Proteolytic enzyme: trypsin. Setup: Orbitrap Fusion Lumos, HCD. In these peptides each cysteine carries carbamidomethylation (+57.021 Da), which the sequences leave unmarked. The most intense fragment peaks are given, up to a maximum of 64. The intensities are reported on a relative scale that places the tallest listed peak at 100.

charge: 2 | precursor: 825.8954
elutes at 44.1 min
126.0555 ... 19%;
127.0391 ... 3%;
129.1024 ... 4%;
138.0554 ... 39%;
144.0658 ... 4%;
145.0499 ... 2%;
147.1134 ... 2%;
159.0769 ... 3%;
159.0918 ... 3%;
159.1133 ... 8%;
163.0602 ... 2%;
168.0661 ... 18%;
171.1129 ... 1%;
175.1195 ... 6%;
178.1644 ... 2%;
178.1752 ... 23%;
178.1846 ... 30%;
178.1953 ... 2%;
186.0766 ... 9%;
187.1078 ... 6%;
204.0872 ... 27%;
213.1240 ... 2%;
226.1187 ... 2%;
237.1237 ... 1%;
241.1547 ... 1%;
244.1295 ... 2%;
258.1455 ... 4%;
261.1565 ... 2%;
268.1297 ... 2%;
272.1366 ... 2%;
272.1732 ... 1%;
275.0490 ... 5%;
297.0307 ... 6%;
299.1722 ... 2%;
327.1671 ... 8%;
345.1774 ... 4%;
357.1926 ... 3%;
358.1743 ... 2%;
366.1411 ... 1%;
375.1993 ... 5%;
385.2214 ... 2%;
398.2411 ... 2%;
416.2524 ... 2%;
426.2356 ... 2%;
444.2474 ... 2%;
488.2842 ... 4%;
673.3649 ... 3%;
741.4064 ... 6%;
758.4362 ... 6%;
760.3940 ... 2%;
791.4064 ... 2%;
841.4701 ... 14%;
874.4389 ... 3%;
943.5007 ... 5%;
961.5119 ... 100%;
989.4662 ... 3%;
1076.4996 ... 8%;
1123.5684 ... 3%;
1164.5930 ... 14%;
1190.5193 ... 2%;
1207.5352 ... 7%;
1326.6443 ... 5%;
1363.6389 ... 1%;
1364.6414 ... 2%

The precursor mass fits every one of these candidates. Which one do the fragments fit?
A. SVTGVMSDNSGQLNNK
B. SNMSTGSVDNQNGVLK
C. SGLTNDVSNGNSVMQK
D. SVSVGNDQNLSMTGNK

SVTGVMSDNSGQLNNK, labeled A.

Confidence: confident
Peaks accounted for:
327.1671,b4-H2O
159.1133,a2
1076.4996,y10
1207.5352,y11
187.1078,b2
375.1993,y3
345.1774,b4
488.2842,y4
129.1024,y1-H2O
989.4662,y9
874.4389,y8
673.3649,y6
760.3940,y7
261.1565,y2
444.2474,b5
358.1743,y3-NH3
1190.5193,y11-NH3
1364.6414,y13 isotope
426.2356,b5-H2O
416.2524,a5
244.1295,y2-NH3
147.1134,y1
1363.6389,y13